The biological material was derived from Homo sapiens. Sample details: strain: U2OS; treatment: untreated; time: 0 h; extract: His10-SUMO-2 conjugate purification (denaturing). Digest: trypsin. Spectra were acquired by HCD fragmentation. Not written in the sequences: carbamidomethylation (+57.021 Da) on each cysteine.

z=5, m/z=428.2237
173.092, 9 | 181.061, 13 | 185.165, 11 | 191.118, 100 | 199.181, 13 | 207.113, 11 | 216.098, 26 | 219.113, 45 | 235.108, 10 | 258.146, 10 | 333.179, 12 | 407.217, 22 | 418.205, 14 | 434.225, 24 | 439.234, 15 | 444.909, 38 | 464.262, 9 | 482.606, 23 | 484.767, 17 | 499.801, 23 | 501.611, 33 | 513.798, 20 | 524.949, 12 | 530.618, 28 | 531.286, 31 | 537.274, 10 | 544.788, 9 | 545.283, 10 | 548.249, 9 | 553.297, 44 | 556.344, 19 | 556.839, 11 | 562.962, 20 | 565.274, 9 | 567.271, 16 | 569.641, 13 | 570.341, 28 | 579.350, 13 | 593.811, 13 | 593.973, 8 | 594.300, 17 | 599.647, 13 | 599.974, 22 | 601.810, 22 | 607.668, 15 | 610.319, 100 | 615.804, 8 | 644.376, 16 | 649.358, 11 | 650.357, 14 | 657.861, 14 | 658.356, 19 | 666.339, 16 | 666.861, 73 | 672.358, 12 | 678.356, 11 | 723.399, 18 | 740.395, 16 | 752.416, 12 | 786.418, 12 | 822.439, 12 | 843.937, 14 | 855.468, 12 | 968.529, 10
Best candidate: AFSQNSGLINHQRIHTGEK
Estimated confidence: 99%
PTMs: none | Molecular formula: C91H145N31O29 | Theoretical neutral mass: 2136.0824 Da | Precursor mass error: -0.2 ppm | Backbone bonds with an ion: 10 of 18 | Protein match: Zinc finger protein 24 (ZNF24, P17028) | Species: Homo sapiens | Precursor neutral mass: 2136.082 Da | Order not shown by the fragments: A1-F2, S3-N5, Q12-H15, G17-K19
Fragment ions:
173.092, 9 ? | 181.061, 13 ? | 185.165, 11 ? | 191.118, 100 a2 | 199.181, 13 ? | 207.113, 11 internal FS-CO | 216.098, 26 internal SQ | 219.113, 45 b2 | 235.108, 10 internal FS | 258.146, 10 y2-H2O | 333.179, 12 y3 | 407.217, 22 y10³⁺ | 418.205, 14 ? | 434.225, 24 y4 | 439.234, 15 ? | 444.909, 38 y11³⁺ | 464.262, 9 ? | 482.606, 23 y12³⁺ | 484.767, 17 y8²⁺ | 499.801, 23 ? | 501.611, 33 y13³⁺ | 513.798, 20 ? | 524.949, 12 ? | 530.618, 28 y14³⁺ | 531.286, 31 ? | 537.274, 10 ? | 544.788, 9 y9-NH3²⁺ | 545.283, 10 ? | 548.249, 9 b5 | 553.297, 44 y9²⁺ | 556.344, 19 ? | 556.839, 11 ? | 562.962, 20 ? | 565.274, 9 ? | 567.271, 16 ? | 569.641, 13 ? | 570.341, 28 ? | 579.350, 13 ? | 593.811, 13 ? | 593.973, 8 ? | 594.300, 17 ? | 599.647, 13 ? | 599.974, 22 ? | 601.810, 22 y10-NH3²⁺ | 607.668, 15 ? | 610.319, 100 y10²⁺ | 615.804, 8 ? | 644.376, 16 ? | 649.358, 11 ? | 650.357, 14 ? | 657.861, 14 y11-H2O²⁺ | 658.356, 19 ? | 666.339, 16 ? | 666.861, 73 y11²⁺ | 672.358, 12 ? | 678.356, 11 ? | 723.399, 18 y12²⁺ | 740.395, 16 ? | 752.416, 12 ? | 786.418, 12 y14-H2O²⁺ | 822.439, 12 ? | 843.937, 14 b15-NH3²⁺ | 855.468, 12 ? | 968.529, 10 y8